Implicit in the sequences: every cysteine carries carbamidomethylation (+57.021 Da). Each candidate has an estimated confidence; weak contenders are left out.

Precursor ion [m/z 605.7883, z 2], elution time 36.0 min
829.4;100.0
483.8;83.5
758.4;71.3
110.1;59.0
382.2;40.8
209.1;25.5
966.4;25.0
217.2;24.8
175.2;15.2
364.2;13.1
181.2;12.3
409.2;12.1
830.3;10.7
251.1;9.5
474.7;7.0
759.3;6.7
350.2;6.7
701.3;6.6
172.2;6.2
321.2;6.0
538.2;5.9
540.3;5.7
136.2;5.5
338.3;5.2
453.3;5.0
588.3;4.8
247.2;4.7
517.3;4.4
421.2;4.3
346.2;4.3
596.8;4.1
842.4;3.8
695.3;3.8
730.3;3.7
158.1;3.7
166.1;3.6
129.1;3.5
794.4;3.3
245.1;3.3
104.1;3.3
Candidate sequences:
* MLHAGYEAYR [0.99]
Modified residues: none
Calculated mass: 1209.5601 Da
Mass error: +1.6 ppm
Order taken from the database: none
Ion assignments:
829.4;100.0 y7
483.8;83.5 y8(2+)
758.4;71.3 y6
110.1;59.0 H immonium
382.2;40.8 b3
209.1;25.5 ?
966.4;25.0 y8
217.2;24.8 a2
175.2;15.2 y1
364.2;13.1 b3-18
181.2;12.3 ?
409.2;12.1 y3
830.3;10.7 y7 isotope
251.1;9.5 ?
474.7;7.0 y8-18(2+)
759.3;6.7 y6 isotope
350.2;6.7 ?
701.3;6.6 y5
172.2;6.2 ?
321.2;6.0 y2-17
538.2;5.9 y4
540.3;5.7 y9(2+)
136.2;5.5 Y immonium
338.3;5.2 y2
453.3;5.0 b4
588.3;4.8 ?
247.2;4.7 ?
517.3;4.4 ?
421.2;4.3 ?
346.2;4.3 ?
596.8;4.1 parent-18(2+)
842.4;3.8 ?
695.3;3.8 ?
730.3;3.7 ?
158.1;3.7 y1-17
166.1;3.6 ?
129.1;3.5 ?
794.4;3.3 ?
245.1;3.3 b2
104.1;3.3 ?

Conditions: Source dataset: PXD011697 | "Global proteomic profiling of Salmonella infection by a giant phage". The origin of the sample is Salmonella phage SPN3US. Sample details: material: cells; medium: M9CA medium with glucose. Protease: trypsin. Data acquired on Orbitrap Fusion Lumos. Expect fragment mass errors of up to 0.5 m/z.